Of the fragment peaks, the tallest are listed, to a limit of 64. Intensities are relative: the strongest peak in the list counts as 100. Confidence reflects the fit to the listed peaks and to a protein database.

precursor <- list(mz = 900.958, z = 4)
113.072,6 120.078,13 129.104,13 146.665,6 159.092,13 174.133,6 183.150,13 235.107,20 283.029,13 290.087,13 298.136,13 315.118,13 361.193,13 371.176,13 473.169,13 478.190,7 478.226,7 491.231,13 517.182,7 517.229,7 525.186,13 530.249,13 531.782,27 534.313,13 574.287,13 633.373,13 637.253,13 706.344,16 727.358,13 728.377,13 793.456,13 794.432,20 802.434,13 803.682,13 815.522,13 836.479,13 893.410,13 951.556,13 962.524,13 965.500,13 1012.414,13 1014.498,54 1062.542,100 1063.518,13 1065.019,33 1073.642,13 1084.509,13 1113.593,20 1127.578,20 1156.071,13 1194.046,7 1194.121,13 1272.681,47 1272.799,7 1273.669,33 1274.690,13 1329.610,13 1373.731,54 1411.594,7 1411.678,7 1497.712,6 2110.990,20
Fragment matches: 129.10 (y1-H2O), 531.78 (y9++), 574.29 (int PYDVV), 727.36 (b13++), 728.38 (y13-NH3++), 802.43 (y7), 893.41 (b16++), 965.50 (y8), 1014.50 (b18++), 1062.54 (y9), 1065.02 (b19++), 1156.07 (b21-H2O++), 1272.68 (y11), 1373.73 (y12), 2110.99 (b19-H2O)
Possible sequences:
#1 RQPEGPKPGFMVEC[Carbamidomethyl]ATLETVTPIPYDVVNDLK (strong, 90%)
Modified residues: carbamidomethylation on C14 | Calculated monoisotopic mass: 3599.8004 Da | Explained intensity: 43% | Bonds covered: 9 of 31 | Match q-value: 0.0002 | Observed mass: 3599.803 Da | Residues the ladder does not order: R1-E13, C14-T16, L17-E18, P22-I23, D26-K32

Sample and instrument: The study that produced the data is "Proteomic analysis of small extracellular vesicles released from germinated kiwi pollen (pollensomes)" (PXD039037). Species of origin: Actinidia chinensis. The sample: material: extracellular vesicles from pollen; treatment: germinated pollen; medium: germination medium (10% sucrose, boric acid, calcium nitrate). The sample was digested using trypsin. Instrument = TripleTOF 6600.